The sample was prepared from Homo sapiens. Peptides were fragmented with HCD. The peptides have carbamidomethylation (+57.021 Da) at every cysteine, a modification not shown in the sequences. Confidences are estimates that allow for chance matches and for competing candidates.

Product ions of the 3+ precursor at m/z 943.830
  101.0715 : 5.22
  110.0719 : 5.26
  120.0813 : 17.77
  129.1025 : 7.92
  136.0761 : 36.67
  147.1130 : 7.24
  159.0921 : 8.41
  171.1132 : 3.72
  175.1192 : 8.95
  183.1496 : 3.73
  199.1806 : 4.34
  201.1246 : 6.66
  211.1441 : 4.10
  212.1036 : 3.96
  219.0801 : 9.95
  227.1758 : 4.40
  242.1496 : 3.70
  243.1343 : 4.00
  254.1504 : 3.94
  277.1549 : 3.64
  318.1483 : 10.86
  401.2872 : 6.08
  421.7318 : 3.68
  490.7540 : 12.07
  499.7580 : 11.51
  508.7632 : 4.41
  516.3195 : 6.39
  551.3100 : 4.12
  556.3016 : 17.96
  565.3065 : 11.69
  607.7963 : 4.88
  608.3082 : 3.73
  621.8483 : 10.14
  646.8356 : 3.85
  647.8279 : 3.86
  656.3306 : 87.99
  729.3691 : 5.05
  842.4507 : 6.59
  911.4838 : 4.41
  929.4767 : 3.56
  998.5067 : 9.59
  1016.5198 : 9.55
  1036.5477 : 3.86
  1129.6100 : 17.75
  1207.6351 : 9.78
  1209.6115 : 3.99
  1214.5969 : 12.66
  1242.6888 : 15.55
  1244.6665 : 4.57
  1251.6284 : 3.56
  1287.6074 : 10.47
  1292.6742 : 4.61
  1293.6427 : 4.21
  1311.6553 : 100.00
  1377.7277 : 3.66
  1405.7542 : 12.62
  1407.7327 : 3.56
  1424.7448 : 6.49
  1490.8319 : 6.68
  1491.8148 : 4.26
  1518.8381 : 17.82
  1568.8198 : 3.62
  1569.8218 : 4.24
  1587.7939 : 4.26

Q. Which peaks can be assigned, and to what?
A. imm. Q 101.0715 | imm. Y 136.0761 | y(1) 175.1192 | internal-LP-28 183.1496 | internal-LL-28 199.1806 | internal-IS 201.1246 | internal-LP 211.1441 | internal-LL 227.1758 | internal-LY 277.1549 | y(3) 401.2872 | b(7)^2 421.7318 | b(9)-18^2 499.7580 | b(9)^2 508.7632 | y(4) 516.3195 | b(10)-18^2 556.3016 | b(10)^2 565.3065 | b(11)^2 621.8483 | y(11)^2 656.3306 | b(6) 729.3691 | b(7) 842.4507 | b(8)-18 911.4838 | b(9)-18 998.5067 | b(9) 1016.5198 | b(10) 1129.6100 | y(10) 1214.5969 | b(11) 1242.6888 | y(11)-18 1293.6427 | y(11) 1311.6553 | b(12) 1405.7542 | y(12) 1424.7448 | a(13) 1490.8319 | b(13) 1518.8381 | y(13) 1587.7939

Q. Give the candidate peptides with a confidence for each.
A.
1. IRCLDAISSLLYLPPEQQTDDLLR | 0.99

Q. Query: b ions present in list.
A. b6, b7, b9, b10, b11, b12 and b13.

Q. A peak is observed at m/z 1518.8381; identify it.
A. The peak at m/z 1518.8381 is assigned to b(13), which represents the first 13 residues (IRCLDAISSLLYL), charge 1+.

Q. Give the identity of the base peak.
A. That peak, m/z 1311.6553, is y(11): the last 11 residues (PPEQQTDDLLR), charge 1+.

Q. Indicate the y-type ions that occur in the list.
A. y1, y3, y4, y10, y11, y12 and y13.